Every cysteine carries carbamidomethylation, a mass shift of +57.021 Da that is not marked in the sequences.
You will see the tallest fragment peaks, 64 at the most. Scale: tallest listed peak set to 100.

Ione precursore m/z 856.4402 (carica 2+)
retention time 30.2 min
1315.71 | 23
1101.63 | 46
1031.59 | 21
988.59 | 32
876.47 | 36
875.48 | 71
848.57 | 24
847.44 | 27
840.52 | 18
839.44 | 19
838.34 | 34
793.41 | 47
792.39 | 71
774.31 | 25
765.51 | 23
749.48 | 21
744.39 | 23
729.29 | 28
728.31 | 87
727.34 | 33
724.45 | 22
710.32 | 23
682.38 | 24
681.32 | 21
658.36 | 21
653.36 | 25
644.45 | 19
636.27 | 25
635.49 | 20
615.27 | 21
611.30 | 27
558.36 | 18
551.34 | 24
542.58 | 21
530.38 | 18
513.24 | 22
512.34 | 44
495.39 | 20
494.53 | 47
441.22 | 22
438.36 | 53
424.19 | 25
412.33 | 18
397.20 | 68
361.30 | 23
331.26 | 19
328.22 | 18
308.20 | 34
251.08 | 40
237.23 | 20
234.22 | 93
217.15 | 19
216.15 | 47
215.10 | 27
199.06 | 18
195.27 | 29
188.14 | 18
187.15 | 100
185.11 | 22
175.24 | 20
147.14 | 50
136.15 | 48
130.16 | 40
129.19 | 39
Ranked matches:
* TLNTNHGHILVDYSK: 99%
Calculated monoisotopic mass: 1710.8689 Da; Mass error: -1.8 ppm; Intensity explained: 49%; Bond coverage: 9 of 14; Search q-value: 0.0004; Protein: Glucose-6-phosphate isomerase (GPI, P06744); Protein positions: 43-57; Protein's organism: Homo sapiens; Precursor neutral mass: 1710.866 Da; Peptide ends: one end was not made by the enzyme
Identified fragments: 129.19 -> y1-H2O, 130.16 -> y1-NH3, 136.15 -> Y immonium, 147.14 -> y1, 187.15 -> a2, 215.10 -> b2, 216.15 -> y2-H2O, 234.22 -> y2, 397.20 -> y3, 412.33 -> b4-H2O, 438.36 -> b8++, 512.34 -> y4, 551.34 -> b10++, 611.30 -> y5, 653.36 -> a6, 658.36 -> b12++, 681.32 -> b6, 724.45 -> y6, 749.48 -> y13++, 875.48 -> b8, 876.47 -> b8 isotope, 988.59 -> b9, 1031.59 -> y9, 1101.63 -> b10, 1315.71 -> b12

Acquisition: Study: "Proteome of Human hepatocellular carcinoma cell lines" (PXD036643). The specimen is from Homo sapiens. Conditions of this sample: run type: fraction series; strain: HCCLM3; material: cultured cells; health: hepatocellular carcinoma; medium: DMEM with 10% fetal bovine serum; extract: whole-cell lysate tryptic peptides, high-pH reversed-phase fractionated; fraction: 4. Peptides were generated by digestion with trypsin. Instrument: Q Exactive HF, HCD. The fragment scans are low resolution (about ±0.5 m/z).